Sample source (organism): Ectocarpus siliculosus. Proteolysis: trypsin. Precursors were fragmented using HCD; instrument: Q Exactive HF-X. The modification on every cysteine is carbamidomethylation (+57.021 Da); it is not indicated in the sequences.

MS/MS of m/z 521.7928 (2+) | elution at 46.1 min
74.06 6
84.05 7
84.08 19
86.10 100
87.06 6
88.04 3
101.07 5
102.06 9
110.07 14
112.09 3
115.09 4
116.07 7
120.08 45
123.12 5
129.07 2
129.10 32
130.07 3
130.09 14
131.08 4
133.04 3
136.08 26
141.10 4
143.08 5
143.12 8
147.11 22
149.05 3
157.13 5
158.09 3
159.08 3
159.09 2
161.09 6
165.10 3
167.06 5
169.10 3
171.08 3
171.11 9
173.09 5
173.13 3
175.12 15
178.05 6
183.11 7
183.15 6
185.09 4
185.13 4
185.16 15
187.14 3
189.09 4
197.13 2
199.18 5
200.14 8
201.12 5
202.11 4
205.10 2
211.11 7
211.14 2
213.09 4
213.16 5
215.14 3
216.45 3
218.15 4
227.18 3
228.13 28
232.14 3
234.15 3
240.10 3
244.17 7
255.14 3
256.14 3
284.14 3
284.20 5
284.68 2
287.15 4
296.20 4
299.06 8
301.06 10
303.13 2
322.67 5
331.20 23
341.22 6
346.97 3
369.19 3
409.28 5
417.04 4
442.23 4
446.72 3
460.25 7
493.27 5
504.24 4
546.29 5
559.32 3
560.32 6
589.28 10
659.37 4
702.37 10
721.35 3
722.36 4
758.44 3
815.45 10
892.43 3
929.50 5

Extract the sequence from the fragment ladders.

The precursor has m/z 521.7928 and charge 2+, which gives a neutral mass of 1041.571 Da.

Reading the y ions from the C-terminus, with water plus a proton (19.018) as the start:
y1 147.11: +128.09 = K
y2 234.15: +87.04 = S
y3 331.20: +97.05 = P
y4 460.25: +129.05 = E
y5 589.28: +129.03 = E
y6 702.37: +113.09 = L/I
y7 815.45: +113.08 = L/I
y8 929.50: +114.05 = N
Final y -> MH+: 113.08 = L/I

b series from the N-terminal end, starting value H+ (1.007):
b2 228.13: +227.12 = maybe A + R, or L/I + N, or Q + V; order not shown
b3 341.22: +113.09 = L/I

Matched peptide: INLIEEPSK. Calculated mass: 1041.571 Da. The mass differences alone cannot distinguish L from I.

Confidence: 99%
Fragment matches:
m/z 147.11: y1
m/z 234.15: y2
m/z 331.20: y3
m/z 460.25: y4
m/z 589.28: y5
m/z 702.37: y6
m/z 815.45: y7
m/z 929.50: y8
m/z 228.13: b2
m/z 341.22: b3
m/z 129.10: y1-H2O
m/z 130.09: y1-NH3
m/z 442.23: y4-H2O
m/z 211.11: b2-NH3
m/z 200.14: a2
m/z 84.05: E-H2O immonium
m/z 84.08: K-NH3 immonium
m/z 86.10: L/I immonium
m/z 87.06: N immonium
m/z 102.06: E immonium